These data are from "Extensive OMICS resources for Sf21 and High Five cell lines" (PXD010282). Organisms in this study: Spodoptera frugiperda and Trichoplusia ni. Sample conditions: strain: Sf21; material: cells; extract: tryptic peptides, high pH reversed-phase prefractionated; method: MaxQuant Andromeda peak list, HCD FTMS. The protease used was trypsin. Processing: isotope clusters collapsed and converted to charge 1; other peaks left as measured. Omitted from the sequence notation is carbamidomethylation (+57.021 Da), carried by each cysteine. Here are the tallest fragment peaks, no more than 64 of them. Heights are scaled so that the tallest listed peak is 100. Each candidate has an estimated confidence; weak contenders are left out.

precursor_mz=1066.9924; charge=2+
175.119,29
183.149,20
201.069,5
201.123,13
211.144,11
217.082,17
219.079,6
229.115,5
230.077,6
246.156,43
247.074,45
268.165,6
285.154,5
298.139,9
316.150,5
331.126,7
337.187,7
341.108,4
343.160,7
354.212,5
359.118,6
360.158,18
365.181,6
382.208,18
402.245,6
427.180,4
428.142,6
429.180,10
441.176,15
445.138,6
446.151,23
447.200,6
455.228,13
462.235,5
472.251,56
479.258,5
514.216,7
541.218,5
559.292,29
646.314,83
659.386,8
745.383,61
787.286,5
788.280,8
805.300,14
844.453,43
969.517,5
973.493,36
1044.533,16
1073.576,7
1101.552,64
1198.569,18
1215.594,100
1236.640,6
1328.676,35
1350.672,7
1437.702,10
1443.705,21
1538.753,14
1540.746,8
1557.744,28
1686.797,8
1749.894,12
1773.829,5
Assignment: MDISENDINGAEVVSSPEAR, probability 0.99
PTMs: none
Chemical formula: C86H141N25O36S
Calculated monoisotopic mass: 2131.9692 Da
Matched intensity: 78%
Cleavages seen: 16 of 19
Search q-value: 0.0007
Observed mass: 2131.970 Da
Assignments: 175.12 is y1 | 201.12 is internal-IS | 217.08 is internal-SE | 219.08 is a2 | 229.12 is internal-DI | 230.08 is internal-ND | 246.16 is y2 | 247.07 is b2 | 285.15 is internal-ING | 298.14 is internal-PEA | 316.15 is internal-DIS | 331.13 is internal-SEN | 341.11 is internal-END-H2O | 343.16 is internal-NDI | 359.12 is internal-END | 360.16 is b3 | 429.18 is b4-H2O | 446.15 is internal-SEND | 455.23 is y4-NH3 | 472.25 is y4 | 646.31 is y6 | 745.38 is y7 | 787.29 is b7-H2O | 788.28 is b7-NH3 | 805.30 is b7 | 844.45 is y8 | 973.49 is y9 | 1044.53 is y10 | 1101.55 is y11 | 1198.57 is y12-NH3 | 1215.59 is y12 | 1328.68 is y13 | 1443.71 is y14 | 1557.74 is y15 | 1686.80 is y16 | 1773.83 is y17